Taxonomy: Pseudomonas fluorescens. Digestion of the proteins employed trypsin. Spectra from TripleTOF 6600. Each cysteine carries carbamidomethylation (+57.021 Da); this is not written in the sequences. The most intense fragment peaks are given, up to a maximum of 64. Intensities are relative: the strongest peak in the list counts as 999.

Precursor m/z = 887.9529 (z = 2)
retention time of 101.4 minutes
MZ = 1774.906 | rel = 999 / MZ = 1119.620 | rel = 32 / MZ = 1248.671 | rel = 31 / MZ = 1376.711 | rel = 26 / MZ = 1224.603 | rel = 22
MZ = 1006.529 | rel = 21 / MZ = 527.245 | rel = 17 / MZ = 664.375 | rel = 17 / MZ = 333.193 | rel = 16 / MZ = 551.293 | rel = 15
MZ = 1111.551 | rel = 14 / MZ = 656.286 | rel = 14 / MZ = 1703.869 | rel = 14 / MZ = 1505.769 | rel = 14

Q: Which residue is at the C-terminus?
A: Residue: lysine (K).

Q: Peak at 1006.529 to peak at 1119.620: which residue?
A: Gap of 113.091 observed, consistent with residue mass 113.084 for leucine or isoleucine (L/I).

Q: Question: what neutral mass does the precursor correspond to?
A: Neutral mass: 1773.891 Da; formula: (m/z − 1.00728) × 2.

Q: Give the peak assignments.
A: 333.193 y2; 551.293 y4; 664.375 y5; 1006.529 y8; 1119.620 y9; 1248.671 y10; 1376.711 y11; 1505.769 y12; 1703.869 y14; 527.245 b5; 656.286 b6; 1224.603 b11; 1774.906 precursor

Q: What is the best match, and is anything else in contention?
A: APTEQEINDLIFAWK
Estimated probability: 0.99

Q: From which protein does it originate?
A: Bifunctional purine biosynthesis protein PurH (purH, C3K6E0), residues 414 to 428.

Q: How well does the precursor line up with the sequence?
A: Calculation gives m/z 887.9542, hence an error of -1.4 ppm.

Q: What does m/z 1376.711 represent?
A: m/z 1376.711: y11, the last 11 residues (QEINDLIFAWK), charge 1+.

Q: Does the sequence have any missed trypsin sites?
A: Missed cleavages: none.